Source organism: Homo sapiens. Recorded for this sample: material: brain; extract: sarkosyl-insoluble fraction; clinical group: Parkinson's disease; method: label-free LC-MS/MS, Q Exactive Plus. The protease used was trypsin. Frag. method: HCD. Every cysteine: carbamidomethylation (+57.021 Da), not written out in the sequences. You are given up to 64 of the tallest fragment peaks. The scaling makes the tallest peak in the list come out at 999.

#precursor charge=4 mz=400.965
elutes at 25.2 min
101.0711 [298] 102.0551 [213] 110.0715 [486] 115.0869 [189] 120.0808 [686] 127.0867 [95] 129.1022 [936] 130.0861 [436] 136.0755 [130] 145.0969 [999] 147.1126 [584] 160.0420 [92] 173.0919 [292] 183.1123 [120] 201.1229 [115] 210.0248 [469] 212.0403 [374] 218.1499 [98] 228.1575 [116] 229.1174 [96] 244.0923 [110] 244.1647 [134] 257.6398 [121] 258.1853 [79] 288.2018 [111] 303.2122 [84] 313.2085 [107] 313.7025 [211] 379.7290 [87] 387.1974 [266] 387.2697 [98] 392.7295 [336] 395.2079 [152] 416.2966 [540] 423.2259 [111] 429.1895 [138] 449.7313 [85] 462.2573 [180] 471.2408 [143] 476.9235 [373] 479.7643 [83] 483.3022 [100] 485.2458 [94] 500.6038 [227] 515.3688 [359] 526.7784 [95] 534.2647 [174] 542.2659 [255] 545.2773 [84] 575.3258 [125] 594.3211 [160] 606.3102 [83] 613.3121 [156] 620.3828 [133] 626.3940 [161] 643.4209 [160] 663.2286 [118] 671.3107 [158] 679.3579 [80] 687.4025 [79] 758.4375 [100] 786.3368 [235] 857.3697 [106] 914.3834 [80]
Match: TAADRQAEDQVLRK (confident)
Mods: none | Chemical formula: C65H113N23O24 | Calculated mass: 1599.8329 Da | From protein: [F-actin]-monooxygenase MICAL1 (MICAL1, Q8TDZ2) | Residues: 1023-1036 | Taxon: Homo sapiens | Neutral mass: 1599.831 Da | Order not fixed by the main ion series: D4-Q6, A7-E8
Ions assigned:
101.0711 [298][Imm-Q] 102.0551 [213][Imm-E] 110.0715 [486][unknown] 115.0869 [189][unknown] 120.0808 [686][unknown] 127.0867 [95][unknown] 129.1022 [936][y1-H2O] 130.0861 [436][y1-NH3] 136.0755 [130][unknown] 145.0969 [999][a2] 147.1126 [584][y1] 160.0420 [92][unknown] 173.0919 [292][b2] 183.1123 [120][unknown] 201.1229 [115][unknown] 210.0248 [469][unknown] 212.0403 [374][unknown] 218.1499 [98][unknown] 228.1575 [116][unknown] 229.1174 [96][unknown] 244.0923 [110][unknown] 244.1647 [134][unknown] 257.6398 [121][unknown] 258.1853 [79][y4^2] 288.2018 [111][unknown] 303.2122 [84][y2] 313.2085 [107][unknown] 313.7025 [211][y5-NH3^2] 379.7290 [87][y6^2] 387.1974 [266][unknown] 387.2697 [98][unknown] 392.7295 [336][unknown] 395.2079 [152][unknown] 416.2966 [540][y3] 423.2259 [111][unknown] 429.1895 [138][unknown] 449.7313 [85][unknown] 462.2573 [180][unknown] 471.2408 [143][unknown] 476.9235 [373][y12^3] 479.7643 [83][y8^2] 483.3022 [100][unknown] 485.2458 [94][int(RQAE)] 500.6038 [227][y13^3] 515.3688 [359][y4] 526.7784 [95][unknown] 534.2647 [174][unknown] 542.2659 [255][unknown] 545.2773 [84][unknown] 575.3258 [125][unknown] 594.3211 [160][unknown] 606.3102 [83][unknown] 613.3121 [156][unknown] 620.3828 [133][unknown] 626.3940 [161][y5-NH3] 643.4209 [160][y5] 663.2286 [118][unknown] 671.3107 [158][unknown] 679.3579 [80][y11^2] 687.4025 [79][unknown] 758.4375 [100][y6] 786.3368 [235][unknown] 857.3697 [106][unknown] 914.3834 [80][unknown]